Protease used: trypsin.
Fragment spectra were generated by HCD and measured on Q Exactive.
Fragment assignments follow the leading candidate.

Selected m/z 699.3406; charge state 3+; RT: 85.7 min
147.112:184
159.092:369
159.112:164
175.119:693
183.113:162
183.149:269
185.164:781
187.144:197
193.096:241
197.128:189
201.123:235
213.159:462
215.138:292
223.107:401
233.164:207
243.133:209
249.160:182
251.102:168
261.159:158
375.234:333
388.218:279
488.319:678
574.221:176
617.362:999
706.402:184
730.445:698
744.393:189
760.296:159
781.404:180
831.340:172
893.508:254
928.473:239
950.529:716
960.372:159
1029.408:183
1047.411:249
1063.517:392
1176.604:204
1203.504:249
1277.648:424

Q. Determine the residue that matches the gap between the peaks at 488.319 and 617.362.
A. Subtraction gives 129.043, which matches the residue mass of glutamate (E) (129.043).

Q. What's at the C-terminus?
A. Arginine (R)

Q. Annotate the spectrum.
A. 159.09 immonium W; 175.12 y1; 183.11 int IS-H2O; 201.12 int IS; 215.14 int LE-CO; 223.11 a2; 243.13 int LE; 251.10 b2; 375.23 y3; 488.32 y4; 574.22 b5; 617.36 y5; 730.45 y6; 831.34 b7; 893.51 y7; 950.53 y8; 1029.41 b9-H2O; 1047.41 b9; 1203.50 b11

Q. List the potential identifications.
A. YSGEHWAESVGYLEISLR
Conf.: 99%

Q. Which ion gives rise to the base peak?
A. The ion y5 accounts for m/z 617.362: the last 5 residues (EISLR), charge 1+.

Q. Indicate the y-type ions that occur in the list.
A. y1, y3, y4, y5, y6, y7 and y8.

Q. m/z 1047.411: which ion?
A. m/z 1047.411 = b9; the first 9 residues (YSGEHWAES), charge 1+.

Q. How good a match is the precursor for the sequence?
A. Using the theoretical m/z of 699.3410, one obtains an error of -0.5 ppm.